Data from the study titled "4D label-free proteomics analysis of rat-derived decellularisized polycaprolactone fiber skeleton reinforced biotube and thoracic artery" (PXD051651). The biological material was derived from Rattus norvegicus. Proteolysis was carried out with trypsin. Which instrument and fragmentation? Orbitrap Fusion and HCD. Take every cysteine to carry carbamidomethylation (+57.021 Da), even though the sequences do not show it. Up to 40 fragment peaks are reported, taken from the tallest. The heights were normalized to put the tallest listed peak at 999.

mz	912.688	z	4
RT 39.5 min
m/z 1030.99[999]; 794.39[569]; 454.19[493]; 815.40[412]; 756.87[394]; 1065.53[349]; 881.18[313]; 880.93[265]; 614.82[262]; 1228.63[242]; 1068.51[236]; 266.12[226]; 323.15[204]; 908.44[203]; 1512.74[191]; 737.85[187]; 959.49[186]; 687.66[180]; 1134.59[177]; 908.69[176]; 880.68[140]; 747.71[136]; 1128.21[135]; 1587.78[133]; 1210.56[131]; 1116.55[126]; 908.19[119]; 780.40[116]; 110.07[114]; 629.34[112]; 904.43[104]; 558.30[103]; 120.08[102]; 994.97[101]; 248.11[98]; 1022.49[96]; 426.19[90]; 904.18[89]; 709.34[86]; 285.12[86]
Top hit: no confident match
Precursor neutral mass: 3646.723 Da